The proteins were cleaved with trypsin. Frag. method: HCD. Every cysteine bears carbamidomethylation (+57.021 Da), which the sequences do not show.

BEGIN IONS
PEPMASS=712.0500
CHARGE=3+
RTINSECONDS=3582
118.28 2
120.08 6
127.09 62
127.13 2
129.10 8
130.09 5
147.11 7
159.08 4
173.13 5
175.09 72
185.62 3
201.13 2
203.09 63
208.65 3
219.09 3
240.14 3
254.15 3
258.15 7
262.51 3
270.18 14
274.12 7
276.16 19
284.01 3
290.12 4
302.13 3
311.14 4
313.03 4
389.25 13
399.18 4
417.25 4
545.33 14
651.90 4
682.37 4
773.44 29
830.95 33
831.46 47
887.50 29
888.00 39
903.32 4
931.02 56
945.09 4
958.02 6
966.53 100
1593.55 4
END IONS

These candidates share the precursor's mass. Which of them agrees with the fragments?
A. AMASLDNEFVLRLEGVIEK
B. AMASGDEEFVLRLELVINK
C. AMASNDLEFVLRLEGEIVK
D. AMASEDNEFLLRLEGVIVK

A, peptide AMASLDNEFVLRLEGVIEK.

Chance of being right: 99%
Explained peaks: y(17)^2 966.53, a(2) 175.09, b(2) 203.09, y(16)^2 931.02, y(14)^2 M+1 831.46, y(15)^2 M+1 888.00, y(14)^2 830.95, y(15)^2 887.50, y(13)^2 773.44, y(2) 276.16, internal GVI 270.18, y(5) 545.33, y(3) 389.25, y(1)-18 129.10, y(1) 147.11, y(2)-18 258.15, b(3) 274.12, imm(F) 120.08, y(17)-17^2 958.02, y(1)-17 130.09, internal SL-28 173.13, y(11)^2 651.90, internal AS 159.08, internal MAS 290.12, internal SL 201.13